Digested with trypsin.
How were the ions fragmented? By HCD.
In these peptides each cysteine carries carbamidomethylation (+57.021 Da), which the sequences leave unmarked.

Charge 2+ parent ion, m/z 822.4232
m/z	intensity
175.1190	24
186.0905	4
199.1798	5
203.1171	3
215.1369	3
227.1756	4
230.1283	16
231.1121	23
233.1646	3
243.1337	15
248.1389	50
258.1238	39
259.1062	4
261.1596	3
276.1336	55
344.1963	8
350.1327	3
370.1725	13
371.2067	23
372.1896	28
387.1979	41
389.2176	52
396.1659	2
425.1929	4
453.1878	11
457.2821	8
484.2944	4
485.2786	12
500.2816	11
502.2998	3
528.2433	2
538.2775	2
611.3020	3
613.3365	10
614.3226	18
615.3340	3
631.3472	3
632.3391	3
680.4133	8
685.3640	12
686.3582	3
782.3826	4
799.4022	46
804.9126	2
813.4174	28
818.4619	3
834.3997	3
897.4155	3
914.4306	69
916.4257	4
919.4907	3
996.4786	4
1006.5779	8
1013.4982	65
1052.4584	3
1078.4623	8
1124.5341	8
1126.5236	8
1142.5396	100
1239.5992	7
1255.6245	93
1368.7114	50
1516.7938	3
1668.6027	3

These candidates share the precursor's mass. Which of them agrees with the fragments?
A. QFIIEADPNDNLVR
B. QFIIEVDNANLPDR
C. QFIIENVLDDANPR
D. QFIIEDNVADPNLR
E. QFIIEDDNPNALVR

B = QFIIEVDNANLPDR.

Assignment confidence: high
Annotated peaks: 175.1190 (y(1)); 199.1798 (int. II-CO); 215.1369 (int. IE-CO); 227.1756 (int. II); 233.1646 (int. FI-CO); 243.1337 (int. IE); 248.1389 (a(2)); 258.1238 (b(2)-H2O); 259.1062 (b(2)-NH3); 261.1596 (int. FI); 276.1336 (b(2)); 370.1725 (y(3)-NH3); 371.2067 (b(3)-H2O); 372.1896 (b(3)-NH3); 387.1979 (y(3)); 389.2176 (b(3)); 484.2944 (b(4)-H2O); 485.2786 (b(4)-NH3); 500.2816 (y(4)); 502.2998 (b(4)); 613.3365 (b(5)-H2O); 614.3226 (y(5)); 631.3472 (b(5)); 685.3640 (y(6)); 782.3826 (y(7)-NH3); 799.4022 (y(7)); 813.4174 (p-H2O^2); 914.4306 (y(8)); 996.4786 (y(9)-NH3); 1013.4982 (y(9)); 1124.5341 (y(10)-H2O); 1142.5396 (y(10)); 1255.6245 (y(11)); 1368.7114 (y(12))